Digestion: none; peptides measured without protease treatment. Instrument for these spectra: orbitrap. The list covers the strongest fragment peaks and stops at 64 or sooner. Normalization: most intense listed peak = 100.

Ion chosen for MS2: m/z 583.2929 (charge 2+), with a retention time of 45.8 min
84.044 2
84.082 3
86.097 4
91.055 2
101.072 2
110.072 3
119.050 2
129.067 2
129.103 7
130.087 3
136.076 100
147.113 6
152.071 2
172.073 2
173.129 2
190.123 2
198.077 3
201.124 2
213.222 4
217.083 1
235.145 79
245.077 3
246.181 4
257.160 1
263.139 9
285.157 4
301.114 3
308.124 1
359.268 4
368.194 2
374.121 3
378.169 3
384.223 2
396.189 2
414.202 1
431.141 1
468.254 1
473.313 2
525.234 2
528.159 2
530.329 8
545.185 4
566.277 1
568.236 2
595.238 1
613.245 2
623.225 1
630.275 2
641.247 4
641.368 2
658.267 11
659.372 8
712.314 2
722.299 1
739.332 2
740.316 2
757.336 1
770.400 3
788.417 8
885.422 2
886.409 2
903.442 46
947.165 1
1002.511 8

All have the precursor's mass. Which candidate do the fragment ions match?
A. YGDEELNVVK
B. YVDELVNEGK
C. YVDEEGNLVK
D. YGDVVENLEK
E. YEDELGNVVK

C
Matching b and y ions: 3 for A, 7 for B, 11 for C, 2 for D and 3 for E.

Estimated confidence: 99%
Ions assigned:
m/z 84.044: Imm-E-H2O
m/z 84.082: Imm-K-NH3
m/z 86.097: Imm-L/I
m/z 129.103: y1-H2O
m/z 130.087: y1-NH3
m/z 136.076: Imm-Y
m/z 147.113: y1
m/z 172.073: int. GN
m/z 217.083: int. DE-CO
m/z 235.145: a2
m/z 245.077: int. DE
m/z 246.181: y2
m/z 263.139: b2
m/z 285.157: int. GNL
m/z 301.114: int. EGN
m/z 359.268: y3
m/z 374.121: int. DEE
m/z 378.169: b3
m/z 384.223: int. GNLV
m/z 414.202: int. EGNL
m/z 431.141: int. DEEG
m/z 473.313: y4
m/z 530.329: y5
m/z 641.368: y6-H2O
m/z 659.372: y6
m/z 770.400: y7-H2O
m/z 788.417: y7
m/z 886.409: y8-NH3
m/z 903.442: y8
m/z 1002.511: y9